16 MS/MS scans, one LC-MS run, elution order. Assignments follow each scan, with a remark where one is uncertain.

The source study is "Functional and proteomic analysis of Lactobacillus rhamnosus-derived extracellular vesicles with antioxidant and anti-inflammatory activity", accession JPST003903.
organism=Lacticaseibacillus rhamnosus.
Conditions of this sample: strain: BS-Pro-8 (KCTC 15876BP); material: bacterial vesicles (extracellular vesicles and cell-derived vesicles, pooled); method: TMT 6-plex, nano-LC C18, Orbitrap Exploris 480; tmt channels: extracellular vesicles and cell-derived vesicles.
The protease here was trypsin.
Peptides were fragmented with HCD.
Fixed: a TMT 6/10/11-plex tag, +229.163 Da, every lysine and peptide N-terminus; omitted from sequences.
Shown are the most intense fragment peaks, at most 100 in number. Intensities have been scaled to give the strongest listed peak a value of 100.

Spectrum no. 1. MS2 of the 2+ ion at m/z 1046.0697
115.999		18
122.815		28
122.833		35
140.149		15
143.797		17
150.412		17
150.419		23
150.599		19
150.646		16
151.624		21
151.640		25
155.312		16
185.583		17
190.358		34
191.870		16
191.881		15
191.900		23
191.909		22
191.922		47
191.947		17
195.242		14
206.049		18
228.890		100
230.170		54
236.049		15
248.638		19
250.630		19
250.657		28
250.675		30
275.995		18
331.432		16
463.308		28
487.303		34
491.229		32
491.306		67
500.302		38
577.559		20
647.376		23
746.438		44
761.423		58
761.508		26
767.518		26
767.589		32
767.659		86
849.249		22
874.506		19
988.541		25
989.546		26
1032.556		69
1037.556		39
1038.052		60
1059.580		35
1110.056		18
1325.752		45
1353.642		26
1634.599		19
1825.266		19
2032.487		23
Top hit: AQAFVQNAPGQSAESK
Match probability: 0.90
Other possibilities: -
Assigned peaks: 230.170 = whole tag, 463.308 = y2, 500.302 = b3, 647.376 = b4, 746.438 = b5, 874.506 = b6, 988.541 = b7, 989.546 = b7 isotope, 1032.556 = y8, 1037.556 = prec-NH3^2, 1038.052 = prec-NH3^2 isotope, 1059.580 = b8

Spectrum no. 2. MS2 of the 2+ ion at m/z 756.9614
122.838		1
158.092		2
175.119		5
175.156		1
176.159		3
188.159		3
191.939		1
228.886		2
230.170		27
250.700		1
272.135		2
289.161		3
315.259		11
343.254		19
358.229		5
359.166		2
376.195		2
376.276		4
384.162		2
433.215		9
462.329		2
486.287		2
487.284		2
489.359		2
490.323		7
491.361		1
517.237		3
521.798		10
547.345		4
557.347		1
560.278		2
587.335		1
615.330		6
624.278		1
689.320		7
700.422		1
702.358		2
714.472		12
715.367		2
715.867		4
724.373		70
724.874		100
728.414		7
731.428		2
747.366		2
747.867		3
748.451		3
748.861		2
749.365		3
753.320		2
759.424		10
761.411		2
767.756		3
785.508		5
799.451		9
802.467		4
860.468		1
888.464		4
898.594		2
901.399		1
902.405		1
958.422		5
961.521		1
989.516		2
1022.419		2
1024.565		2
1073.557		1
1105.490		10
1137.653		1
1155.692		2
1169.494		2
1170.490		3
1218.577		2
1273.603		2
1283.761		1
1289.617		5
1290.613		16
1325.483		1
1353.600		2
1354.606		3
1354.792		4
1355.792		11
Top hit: QQEIAPQLK
Match probability: 0.90
Other possibilities: -
Assigned peaks: 230.170 = whole tag, 358.229 = b1, 376.276 = y1, 486.287 = b2, 489.359 = y2, 587.335 = a3, 615.330 = b3, 700.422 = a4, 714.472 = y4, 728.414 = b4, 748.451 = prec-NH3^2, 785.508 = y5, 799.451 = b5, 898.594 = y6, 1024.565 = b7, 1137.653 = b8, 1155.692 = y8
Probable second peptide in the scan: IFGPDETM(+15.99)SNR [z=2] - 175.119 = y1, 289.161 = y2, 376.195 = y3, 490.323 = b2, 547.345 = b3, 624.278 = y5, 753.320 = y6, 759.424 = b5, 888.464 = b6, 989.516 = b7, 1022.419 = y9, 1169.494 = y10

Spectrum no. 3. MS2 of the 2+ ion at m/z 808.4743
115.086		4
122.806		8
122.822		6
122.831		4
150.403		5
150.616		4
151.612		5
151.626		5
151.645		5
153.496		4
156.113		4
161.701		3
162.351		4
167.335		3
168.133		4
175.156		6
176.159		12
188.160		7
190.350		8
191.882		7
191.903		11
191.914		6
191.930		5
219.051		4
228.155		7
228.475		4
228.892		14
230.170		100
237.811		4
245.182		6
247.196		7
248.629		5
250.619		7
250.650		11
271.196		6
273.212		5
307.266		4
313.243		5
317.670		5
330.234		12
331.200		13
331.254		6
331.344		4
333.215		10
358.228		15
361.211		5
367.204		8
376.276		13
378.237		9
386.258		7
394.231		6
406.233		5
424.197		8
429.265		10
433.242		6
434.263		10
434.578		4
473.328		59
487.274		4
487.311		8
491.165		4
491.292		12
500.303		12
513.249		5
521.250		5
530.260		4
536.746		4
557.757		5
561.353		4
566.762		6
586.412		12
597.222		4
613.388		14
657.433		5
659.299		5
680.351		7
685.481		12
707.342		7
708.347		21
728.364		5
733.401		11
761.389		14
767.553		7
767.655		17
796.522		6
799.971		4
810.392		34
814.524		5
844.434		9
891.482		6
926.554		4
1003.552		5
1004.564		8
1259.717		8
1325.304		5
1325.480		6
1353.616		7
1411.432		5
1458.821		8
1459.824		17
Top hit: QAAILEAEANK
Match probability: 0.90
Other possibilities: -
Assigned peaks: 230.170 = whole tag, 330.234 = a1, 358.228 = b1, 376.276 = y1, 429.265 = b2, 500.303 = b3, 561.353 = y3, 613.388 = b4, 926.554 = b7, 1003.552 = y7

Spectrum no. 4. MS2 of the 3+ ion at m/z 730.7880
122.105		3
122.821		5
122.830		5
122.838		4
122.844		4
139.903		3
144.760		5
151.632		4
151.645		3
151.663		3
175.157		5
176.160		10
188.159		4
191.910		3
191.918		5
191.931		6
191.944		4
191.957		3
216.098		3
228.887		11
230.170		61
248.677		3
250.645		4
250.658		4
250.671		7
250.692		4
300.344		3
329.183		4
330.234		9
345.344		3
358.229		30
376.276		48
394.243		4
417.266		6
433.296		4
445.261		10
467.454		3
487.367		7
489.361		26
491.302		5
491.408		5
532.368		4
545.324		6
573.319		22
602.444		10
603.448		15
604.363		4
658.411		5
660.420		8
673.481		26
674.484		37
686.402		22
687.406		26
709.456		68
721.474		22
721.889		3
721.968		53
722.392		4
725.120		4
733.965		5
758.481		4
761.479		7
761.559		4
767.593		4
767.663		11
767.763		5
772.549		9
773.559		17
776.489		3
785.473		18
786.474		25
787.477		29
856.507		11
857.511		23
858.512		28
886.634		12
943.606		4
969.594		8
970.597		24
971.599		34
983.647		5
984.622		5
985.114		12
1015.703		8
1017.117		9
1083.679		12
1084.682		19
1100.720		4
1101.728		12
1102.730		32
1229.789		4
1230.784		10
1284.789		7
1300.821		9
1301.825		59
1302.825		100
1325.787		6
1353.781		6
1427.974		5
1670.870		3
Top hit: SLAM(+15.99)TTKPLIQVGK
Match probability: 0.60
Other possibilities: -
Assigned peaks: 230.170 = whole tag, 376.276 = y1, 433.296 = y2, 532.368 = y3, 604.363 = b7^2, 660.420 = y4, 709.456 = prec-CH4SO^3, 721.474 = y9^2, 725.120 = prec-NH3^3, 983.647 = y7
Probable second peptide in the scan: QSQLVAIIK [z=2] - 445.261 = b2, 489.361 = y2, 573.319 = b3, 602.444 = y3, 673.481 = y4, 686.402 = b4, 772.549 = y5, 785.473 = b5, 856.507 = b6, 969.594 = b7, 1100.720 = y8

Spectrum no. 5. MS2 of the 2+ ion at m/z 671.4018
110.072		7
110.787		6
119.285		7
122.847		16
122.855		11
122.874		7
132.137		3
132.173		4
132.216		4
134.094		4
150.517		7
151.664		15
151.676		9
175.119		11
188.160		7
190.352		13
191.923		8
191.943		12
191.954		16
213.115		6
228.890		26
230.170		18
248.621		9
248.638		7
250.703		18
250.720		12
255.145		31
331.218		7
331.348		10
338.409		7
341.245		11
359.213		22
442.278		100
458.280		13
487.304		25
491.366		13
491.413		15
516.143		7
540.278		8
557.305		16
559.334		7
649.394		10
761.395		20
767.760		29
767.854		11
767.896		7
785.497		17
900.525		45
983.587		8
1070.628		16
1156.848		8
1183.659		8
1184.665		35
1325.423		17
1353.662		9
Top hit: EVTLIDGLPR
Match probability: 0.99
Other possibilities: -
Assigned peaks: 175.119 = y1, 230.170 = whole tag, 255.145 = y2-NH3, 331.218 = a1, 359.213 = b1, 442.278 = y4, 458.280 = b2, 540.278 = y5-NH3, 557.305 = y5, 559.334 = b3, 785.497 = b5, 900.525 = b6, 983.587 = y9, 1070.628 = b8

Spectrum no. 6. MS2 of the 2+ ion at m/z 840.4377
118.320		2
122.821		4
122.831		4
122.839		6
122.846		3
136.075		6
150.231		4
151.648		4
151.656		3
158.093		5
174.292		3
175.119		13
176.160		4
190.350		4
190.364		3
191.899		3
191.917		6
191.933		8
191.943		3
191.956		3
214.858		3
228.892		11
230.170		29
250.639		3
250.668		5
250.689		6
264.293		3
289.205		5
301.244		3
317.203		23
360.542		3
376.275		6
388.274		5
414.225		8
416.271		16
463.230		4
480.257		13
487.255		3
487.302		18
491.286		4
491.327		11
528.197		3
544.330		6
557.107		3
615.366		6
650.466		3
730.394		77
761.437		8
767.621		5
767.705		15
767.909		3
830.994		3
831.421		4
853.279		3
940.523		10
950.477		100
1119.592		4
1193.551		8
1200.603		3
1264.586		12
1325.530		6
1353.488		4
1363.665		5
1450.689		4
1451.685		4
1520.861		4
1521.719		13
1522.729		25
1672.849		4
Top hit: SVAGADPLMEFGTR
Match probability: 0.99
Other possibilities: -
Assigned peaks: 158.093 = y1-NH3, 175.119 = y1, 230.170 = whole tag, 289.205 = a1, 317.203 = b1, 388.274 = a2, 416.271 = b2, 463.230 = y4-NH3, 480.257 = y4, 487.302 = b3, 544.330 = b4, 615.366 = b5, 730.394 = b6, 831.421 = prec-H2O^2, 940.523 = b8, 950.477 = y8, 1193.551 = y11, 1200.603 = b10, 1264.586 = y12, 1363.665 = y13

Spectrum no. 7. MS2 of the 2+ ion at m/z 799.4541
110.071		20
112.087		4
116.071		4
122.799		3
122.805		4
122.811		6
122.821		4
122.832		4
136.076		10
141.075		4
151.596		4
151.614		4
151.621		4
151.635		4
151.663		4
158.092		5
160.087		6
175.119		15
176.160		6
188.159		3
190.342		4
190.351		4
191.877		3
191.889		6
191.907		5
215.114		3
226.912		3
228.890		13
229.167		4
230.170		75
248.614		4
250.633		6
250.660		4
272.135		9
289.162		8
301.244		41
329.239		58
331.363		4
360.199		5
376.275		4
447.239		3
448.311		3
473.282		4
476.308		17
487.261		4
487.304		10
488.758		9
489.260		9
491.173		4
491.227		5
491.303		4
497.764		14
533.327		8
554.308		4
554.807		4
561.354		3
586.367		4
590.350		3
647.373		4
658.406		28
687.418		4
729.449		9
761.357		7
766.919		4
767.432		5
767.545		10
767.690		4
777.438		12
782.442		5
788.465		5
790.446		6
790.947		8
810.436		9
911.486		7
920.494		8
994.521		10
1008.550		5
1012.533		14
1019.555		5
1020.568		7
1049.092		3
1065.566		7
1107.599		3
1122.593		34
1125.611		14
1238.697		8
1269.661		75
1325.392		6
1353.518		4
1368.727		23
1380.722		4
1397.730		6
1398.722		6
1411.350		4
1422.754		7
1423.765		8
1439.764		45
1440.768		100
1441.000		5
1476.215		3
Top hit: VFGGGYTTILAGGR
Match probability: 0.99
Other possibilities: -
Assigned peaks: 112.087 = imm R-NH3, 136.076 = imm Y, 158.092 = y1-NH3, 175.119 = y1, 215.114 = y2-NH3, 230.170 = whole tag, 272.135 = y3-NH3, 289.162 = y3, 301.244 = a1, 329.239 = b1, 360.199 = y4, 448.311 = a2, 473.282 = y5, 476.308 = b2, 533.327 = b3, 586.367 = y6, 590.350 = b4, 647.373 = b5, 687.418 = y7, 782.442 = a6, 788.465 = y8, 790.446 = prec-H2O^2, 790.947 = prec-H2O^2 isotope, 810.436 = b6, 911.486 = b7, 994.521 = b8-H2O, 1008.550 = y10, 1012.533 = b8, 1065.566 = y11, 1107.599 = b9-H2O, 1122.593 = y12, 1125.611 = b9, 1238.697 = b10, 1269.661 = y13

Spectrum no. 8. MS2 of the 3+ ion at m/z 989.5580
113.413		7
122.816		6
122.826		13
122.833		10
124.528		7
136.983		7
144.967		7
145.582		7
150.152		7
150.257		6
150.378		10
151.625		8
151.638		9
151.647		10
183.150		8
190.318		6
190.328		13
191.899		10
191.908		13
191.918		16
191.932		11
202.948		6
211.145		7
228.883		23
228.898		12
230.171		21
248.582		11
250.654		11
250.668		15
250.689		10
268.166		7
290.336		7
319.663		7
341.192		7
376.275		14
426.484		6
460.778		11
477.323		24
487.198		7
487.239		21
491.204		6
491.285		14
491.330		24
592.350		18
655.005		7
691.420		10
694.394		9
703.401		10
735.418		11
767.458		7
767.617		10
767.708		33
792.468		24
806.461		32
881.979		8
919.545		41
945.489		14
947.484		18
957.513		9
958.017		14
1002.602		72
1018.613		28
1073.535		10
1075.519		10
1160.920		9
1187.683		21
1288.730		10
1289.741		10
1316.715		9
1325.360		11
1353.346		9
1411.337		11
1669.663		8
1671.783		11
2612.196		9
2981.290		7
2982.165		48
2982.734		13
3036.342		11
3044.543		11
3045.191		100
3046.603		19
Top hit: LAASYALVGTQTTTATGQPITVDTK
Match probability: 0.99
Other possibilities: -
Assigned peaks: 230.171 = whole tag, 376.275 = y1, 477.323 = y2, 592.350 = y3, 691.420 = y4, 735.418 = b5, 792.468 = y5, 806.461 = b6, 919.545 = b7, 1002.602 = y7, 1018.613 = b8, 1187.683 = y9, 1288.730 = y10, 1289.741 = y10 isotope

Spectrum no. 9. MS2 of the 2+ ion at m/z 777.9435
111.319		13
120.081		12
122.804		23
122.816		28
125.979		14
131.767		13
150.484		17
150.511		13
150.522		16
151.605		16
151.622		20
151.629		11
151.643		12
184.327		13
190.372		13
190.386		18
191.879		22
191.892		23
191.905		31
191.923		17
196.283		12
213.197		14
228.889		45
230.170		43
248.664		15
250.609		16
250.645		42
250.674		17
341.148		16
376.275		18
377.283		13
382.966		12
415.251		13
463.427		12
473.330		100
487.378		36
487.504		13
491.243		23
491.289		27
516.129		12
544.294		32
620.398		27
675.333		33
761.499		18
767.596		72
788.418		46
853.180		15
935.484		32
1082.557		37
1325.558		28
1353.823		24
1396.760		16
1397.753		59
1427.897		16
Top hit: GQEMLFFPK
Match probability: 0.99
Other possibilities: -
Assigned peaks: 120.081 = imm F, 230.170 = whole tag, 376.275 = y1, 415.251 = b2, 473.330 = y2, 544.294 = b3, 620.398 = y3, 675.333 = b4, 788.418 = b5, 935.484 = b6, 1082.557 = b7

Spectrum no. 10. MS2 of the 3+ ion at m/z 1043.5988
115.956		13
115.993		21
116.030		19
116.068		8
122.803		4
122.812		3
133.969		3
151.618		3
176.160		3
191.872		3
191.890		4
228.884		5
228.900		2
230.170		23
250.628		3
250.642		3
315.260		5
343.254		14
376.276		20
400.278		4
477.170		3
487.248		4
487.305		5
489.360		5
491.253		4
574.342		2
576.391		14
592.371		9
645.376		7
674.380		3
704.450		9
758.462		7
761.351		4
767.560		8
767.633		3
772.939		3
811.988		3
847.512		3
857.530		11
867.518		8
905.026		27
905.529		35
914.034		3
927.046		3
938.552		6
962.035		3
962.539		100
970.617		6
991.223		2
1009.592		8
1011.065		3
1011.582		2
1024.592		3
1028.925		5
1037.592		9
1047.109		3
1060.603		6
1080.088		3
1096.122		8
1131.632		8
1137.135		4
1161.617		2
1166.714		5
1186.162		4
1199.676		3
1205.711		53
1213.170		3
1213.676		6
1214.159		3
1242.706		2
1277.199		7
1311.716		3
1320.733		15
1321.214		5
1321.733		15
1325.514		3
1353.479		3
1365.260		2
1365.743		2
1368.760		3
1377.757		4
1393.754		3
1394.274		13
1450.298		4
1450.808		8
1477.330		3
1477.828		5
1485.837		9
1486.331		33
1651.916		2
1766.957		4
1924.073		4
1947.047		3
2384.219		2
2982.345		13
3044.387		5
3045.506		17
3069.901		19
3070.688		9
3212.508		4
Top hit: LGSSAIVIGRPITQADDPVAAYQSIK
Match probability: 0.99
Other possibilities: -
Assigned peaks: 230.170 = whole tag, 315.260 = a1, 343.254 = b1, 376.276 = y1, 400.278 = b2, 487.305 = b3, 489.360 = y2, 574.342 = b4, 576.391 = y3, 592.371 = b10^2, 645.376 = b5, 704.450 = y4, 758.462 = b6, 811.988 = b14^2, 847.512 = b15^2, 857.530 = b7, 867.518 = y5, 905.026 = b16^2, 905.529 = b16^2 isotope, 938.552 = y6, 962.539 = b17^2, 970.617 = b8, 1009.592 = y7, 1011.065 = b18^2, 1037.592 = prec-H2O^3, 1060.603 = b19^2, 1080.088 = y18^2, 1096.122 = b20^2, 1131.632 = b21^2, 1166.714 = b10-NH3, 1186.162 = y20^2, 1205.711 = y9, 1213.170 = b22^2, 1213.676 = b22^2 isotope, 1242.706 = y21^2, 1277.199 = b23^2, 1311.716 = b24-H2O^2, 1320.733 = y10, 1321.733 = y23^2, 1365.260 = y24^2, 1924.073 = b17

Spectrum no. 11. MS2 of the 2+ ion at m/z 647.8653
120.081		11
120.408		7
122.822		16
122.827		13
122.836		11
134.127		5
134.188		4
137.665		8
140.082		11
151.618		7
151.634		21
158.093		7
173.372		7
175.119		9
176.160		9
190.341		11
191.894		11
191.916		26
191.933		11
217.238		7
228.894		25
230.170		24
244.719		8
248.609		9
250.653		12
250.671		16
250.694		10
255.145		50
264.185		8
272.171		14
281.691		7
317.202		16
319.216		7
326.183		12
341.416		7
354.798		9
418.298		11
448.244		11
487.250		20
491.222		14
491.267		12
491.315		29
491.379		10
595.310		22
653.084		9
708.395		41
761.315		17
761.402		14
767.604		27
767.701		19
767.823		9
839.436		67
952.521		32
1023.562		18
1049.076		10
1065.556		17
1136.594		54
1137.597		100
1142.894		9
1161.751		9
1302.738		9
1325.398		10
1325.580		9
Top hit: SMFLMLAPR
Match probability: 0.99
Other possibilities: -
Assigned peaks: 120.081 = imm F, 158.093 = y1-NH3, 175.119 = y1, 230.170 = whole tag, 255.145 = y2-NH3, 272.171 = y2, 317.202 = b1, 326.183 = y3-NH3, 448.244 = b2, 595.310 = b3, 708.395 = b4, 839.436 = b5, 952.521 = b6, 1023.562 = b7

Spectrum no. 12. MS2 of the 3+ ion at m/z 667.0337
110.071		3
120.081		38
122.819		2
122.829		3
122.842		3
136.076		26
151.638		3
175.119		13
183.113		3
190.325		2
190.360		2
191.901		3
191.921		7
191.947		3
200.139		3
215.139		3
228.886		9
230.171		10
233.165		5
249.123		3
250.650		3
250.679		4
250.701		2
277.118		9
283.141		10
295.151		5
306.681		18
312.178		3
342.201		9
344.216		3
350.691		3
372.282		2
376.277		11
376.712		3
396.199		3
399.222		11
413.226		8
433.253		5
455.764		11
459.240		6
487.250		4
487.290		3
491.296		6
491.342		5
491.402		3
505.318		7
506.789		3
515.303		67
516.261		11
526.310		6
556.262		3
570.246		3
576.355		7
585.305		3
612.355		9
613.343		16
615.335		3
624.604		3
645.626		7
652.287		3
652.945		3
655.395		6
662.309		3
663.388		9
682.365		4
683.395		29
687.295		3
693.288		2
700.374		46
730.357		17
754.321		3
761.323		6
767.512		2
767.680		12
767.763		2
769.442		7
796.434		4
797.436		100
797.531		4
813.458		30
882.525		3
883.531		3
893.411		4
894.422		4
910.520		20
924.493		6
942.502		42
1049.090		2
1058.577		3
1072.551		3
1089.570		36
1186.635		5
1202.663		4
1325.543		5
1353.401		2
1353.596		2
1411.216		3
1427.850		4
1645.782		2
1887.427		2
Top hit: GIDPANIFEISSLTHR
Match probability: 0.99
Other possibilities: -
Assigned peaks: 110.071 = imm H, 120.081 = imm F, 175.119 = y1, 215.139 = LT internal, 230.171 = whole tag, 249.123 = FE-CO internal, 277.118 = FE internal, 283.141 = PAN internal, 295.151 = y2-NH3, 312.178 = y2, 350.691 = y6^2, 372.282 = a2, 396.199 = y3-NH3, 413.226 = y3, 515.303 = b3, 526.310 = y4, 612.355 = b4, 613.343 = y5, 655.395 = a5, 682.365 = y6-H2O, 683.395 = b5, 700.374 = y6, 769.442 = a6, 796.434 = y7-NH3, 797.436 = b6, 813.458 = y7, 882.525 = a7, 883.531 = a7 isotope, 910.520 = b7, 924.493 = y8-H2O, 942.502 = y8, 1072.551 = y9-NH3, 1089.570 = y9, 1186.635 = b9, 1202.663 = y10

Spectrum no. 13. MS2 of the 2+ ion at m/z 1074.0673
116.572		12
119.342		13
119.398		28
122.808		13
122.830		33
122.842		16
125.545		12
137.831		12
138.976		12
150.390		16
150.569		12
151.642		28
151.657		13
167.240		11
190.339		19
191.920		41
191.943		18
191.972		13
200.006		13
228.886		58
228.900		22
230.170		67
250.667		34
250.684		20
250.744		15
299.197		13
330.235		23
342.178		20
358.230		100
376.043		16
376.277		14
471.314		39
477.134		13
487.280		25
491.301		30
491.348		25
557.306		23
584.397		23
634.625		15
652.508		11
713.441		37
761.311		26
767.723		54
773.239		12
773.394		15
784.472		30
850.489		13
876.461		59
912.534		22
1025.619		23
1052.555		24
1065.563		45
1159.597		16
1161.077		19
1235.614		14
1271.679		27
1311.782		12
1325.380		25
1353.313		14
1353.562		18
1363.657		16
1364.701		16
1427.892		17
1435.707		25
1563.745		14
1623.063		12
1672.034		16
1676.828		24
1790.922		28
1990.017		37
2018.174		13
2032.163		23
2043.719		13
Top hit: QILEAQLMDFATPTPSR
Match probability: 0.90
Other possibilities: -
Assigned peaks: 230.170 = whole tag, 330.235 = a1, 342.178 = y3-NH3, 358.230 = b1, 471.314 = b2, 557.306 = y5, 584.397 = b3, 713.441 = b4, 784.472 = b5, 876.461 = y8, 912.534 = b6, 1025.619 = b7, 1065.563 = prec-NH3^2, 1235.614 = y11, 1271.679 = b9, 1363.657 = y12, 1563.745 = y14, 1676.828 = y15

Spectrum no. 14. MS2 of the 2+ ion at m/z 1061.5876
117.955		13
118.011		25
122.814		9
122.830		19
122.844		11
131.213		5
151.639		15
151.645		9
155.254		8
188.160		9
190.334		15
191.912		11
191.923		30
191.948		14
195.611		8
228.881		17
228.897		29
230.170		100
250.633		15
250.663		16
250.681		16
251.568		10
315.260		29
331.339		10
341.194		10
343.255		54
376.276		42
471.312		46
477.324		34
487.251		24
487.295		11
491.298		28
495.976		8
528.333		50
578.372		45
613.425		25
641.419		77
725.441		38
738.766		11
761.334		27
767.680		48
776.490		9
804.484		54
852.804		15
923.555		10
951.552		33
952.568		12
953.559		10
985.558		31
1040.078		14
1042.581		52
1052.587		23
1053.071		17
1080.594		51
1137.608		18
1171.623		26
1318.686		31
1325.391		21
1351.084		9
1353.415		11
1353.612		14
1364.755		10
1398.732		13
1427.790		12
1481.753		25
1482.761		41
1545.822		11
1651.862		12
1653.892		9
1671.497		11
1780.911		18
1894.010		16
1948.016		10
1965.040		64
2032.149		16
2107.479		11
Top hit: IQGIYFEGPYFTTK
Match probability: 0.99
Other possibilities: -
Assigned peaks: 230.170 = whole tag, 315.260 = a1, 343.255 = b1, 376.276 = y1, 471.312 = b2, 477.324 = y2, 528.333 = b3, 578.372 = y3, 613.425 = a4, 641.419 = b4, 725.441 = y4, 776.490 = a5, 804.484 = b5, 923.555 = a6, 951.552 = b6, 985.558 = y6, 1042.581 = y7, 1052.587 = prec-H2O^2, 1053.071 = prec-NH3^2, 1080.594 = b7, 1137.608 = b8, 1171.623 = y8, 1318.686 = y9, 1481.753 = y10, 1482.761 = y10 isotope, 1651.862 = y12

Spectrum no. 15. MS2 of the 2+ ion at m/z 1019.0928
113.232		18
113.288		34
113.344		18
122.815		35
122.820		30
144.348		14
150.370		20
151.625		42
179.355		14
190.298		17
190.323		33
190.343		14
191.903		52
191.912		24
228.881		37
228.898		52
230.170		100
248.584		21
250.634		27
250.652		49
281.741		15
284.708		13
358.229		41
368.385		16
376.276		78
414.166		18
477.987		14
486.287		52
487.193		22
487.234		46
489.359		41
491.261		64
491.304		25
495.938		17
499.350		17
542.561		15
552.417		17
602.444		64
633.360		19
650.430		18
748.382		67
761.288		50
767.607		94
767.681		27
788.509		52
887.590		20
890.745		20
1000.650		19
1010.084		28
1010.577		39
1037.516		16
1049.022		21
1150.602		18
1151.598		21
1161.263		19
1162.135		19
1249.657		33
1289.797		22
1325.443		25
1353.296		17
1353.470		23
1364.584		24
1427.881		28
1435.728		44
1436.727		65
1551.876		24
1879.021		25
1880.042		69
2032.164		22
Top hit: QQFDTTSLVADILK
Match probability: 0.99
Other possibilities: -
Assigned peaks: 230.170 = whole tag, 358.229 = b1, 376.276 = y1, 486.287 = b2, 489.359 = y2, 602.444 = y3, 633.360 = b3, 748.382 = b4, 788.509 = y5, 887.590 = y6, 1000.650 = y7, 1010.084 = prec-H2O^2, 1010.577 = prec-NH3^2, 1037.516 = b7, 1150.602 = b8, 1151.598 = b8 isotope, 1249.657 = b9, 1289.797 = y10, 1435.728 = b11, 1436.727 = b11 isotope, 1551.876 = y12

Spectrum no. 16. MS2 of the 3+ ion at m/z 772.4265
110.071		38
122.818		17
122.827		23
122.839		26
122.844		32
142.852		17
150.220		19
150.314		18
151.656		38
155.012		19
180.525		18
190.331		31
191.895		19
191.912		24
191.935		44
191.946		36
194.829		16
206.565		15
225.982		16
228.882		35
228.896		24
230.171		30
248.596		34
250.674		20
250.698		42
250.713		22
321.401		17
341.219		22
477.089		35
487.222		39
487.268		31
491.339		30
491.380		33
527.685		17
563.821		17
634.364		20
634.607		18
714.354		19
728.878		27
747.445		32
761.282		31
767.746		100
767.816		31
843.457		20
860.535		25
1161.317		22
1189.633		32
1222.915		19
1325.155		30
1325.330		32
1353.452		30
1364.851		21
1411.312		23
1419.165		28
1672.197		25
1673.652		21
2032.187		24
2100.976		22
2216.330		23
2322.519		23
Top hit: SELSMIEVAHEILEEK
Match probability: 0.90
Other possibilities: -
Assigned peaks: 110.071 = imm H, 230.171 = whole tag, 563.821 = y7^2, 634.364 = y3, 747.445 = y4, 860.535 = y5, 1189.633 = b9